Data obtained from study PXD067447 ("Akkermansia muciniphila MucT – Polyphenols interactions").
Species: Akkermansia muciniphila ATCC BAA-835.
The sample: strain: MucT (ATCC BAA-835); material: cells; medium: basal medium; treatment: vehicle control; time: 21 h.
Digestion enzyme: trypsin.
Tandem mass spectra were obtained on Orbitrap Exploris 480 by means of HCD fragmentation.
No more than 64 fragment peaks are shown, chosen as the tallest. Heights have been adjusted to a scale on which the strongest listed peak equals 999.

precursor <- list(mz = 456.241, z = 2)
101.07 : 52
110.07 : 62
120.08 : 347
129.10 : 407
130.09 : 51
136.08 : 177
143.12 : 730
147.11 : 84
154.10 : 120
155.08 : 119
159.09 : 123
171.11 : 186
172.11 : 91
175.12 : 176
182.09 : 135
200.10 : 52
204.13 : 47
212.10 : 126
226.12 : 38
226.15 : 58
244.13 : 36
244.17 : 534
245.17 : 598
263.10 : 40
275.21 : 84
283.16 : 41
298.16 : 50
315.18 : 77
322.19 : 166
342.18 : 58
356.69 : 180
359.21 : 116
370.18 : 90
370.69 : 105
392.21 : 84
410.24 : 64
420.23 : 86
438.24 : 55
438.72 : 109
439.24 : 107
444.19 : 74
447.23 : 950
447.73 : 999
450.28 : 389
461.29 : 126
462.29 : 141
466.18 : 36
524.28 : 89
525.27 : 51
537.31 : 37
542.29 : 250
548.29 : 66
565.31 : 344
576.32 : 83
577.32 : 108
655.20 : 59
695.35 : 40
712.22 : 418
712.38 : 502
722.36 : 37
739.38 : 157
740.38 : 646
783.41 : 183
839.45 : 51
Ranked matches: {"QAFDKFR": "secure, 99%"}
Modified residues: none | Molecular formula: C42H62N12O11 | Calculated mass: 910.4661 Da | Cleavages seen: 6 of 6 | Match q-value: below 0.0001 | Measured neutral mass: 910.467 Da | Order not shown by the fragments: none
Labelled peaks:
a1: 101.07
immonium F: 120.08
a2: 172.11
y1: 175.12
b2-H2O: 182.09
b2: 200.10
int DK: 244.13
int FD: 263.10
y4++: 283.16
y2: 322.19
y5++: 356.69
y6++: 392.21
b4-H2O: 444.19
precursor-H2O++: 447.23
precursor-NH3++: 447.73
y3: 450.28
y4: 565.31
y5-NH3: 695.35
y5: 712.38
y6: 783.41